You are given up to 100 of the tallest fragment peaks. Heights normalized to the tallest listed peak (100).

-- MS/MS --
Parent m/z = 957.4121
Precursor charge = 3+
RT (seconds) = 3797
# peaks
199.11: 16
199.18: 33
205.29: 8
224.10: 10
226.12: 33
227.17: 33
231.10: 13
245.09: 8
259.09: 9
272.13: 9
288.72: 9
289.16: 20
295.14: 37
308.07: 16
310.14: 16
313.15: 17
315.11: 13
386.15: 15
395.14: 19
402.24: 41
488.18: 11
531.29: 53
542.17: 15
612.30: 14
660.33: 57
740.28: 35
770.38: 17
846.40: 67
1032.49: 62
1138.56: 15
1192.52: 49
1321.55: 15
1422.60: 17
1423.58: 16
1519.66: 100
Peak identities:
ion	m/z
y2 +NR	289.16
y3 +I	402.24
y4 +E	531.29
y5 +E	660.33
y6 +W	846.40
y7 +W	1032.49
y8 +C[Carbamidomethyl]	1192.52
y9 +E	1321.55
y10 +T	1422.60
y11 +P	1519.66
b3 +YAC[Carbamidomethyl]	395.14
b4 +M[Oxidation]	542.17
b6 +PT	740.28
y2-NH3	272.13
int PT	199.11
int PQ	226.12
int TE	231.10
int M[Oxidation]P	245.09
int EE	259.09
int PQS-H2O	295.14
int C[Carbamidomethyl]M[Oxidation]	308.07
int PQS	313.15
int PTEC[Carbamidomethyl]	488.18
int PQSLGE	612.30
Leading candidate: YAC[Carbamidomethyl]M[Oxidation]PTPQSLGEPTEC[Carbamidomethyl]WWEEINR - 95%
PTMs: carbamidomethylation on C3, oxidation on M4 and carbamidomethylation on C16
Explained intensity: 80%
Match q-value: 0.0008
Species: Homo sapiens
Neutral mass: 2869.214 Da
Termini: one end was not made by the enzyme
Order not shown by the fragments: Y1-C3, P5-T6, P7-E12, N22-R23

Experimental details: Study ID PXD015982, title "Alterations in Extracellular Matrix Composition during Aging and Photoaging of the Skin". Derived from Homo sapiens. Proteins were cut into peptides with trypsin. The peptides were measured on LTQ Orbitrap Velos.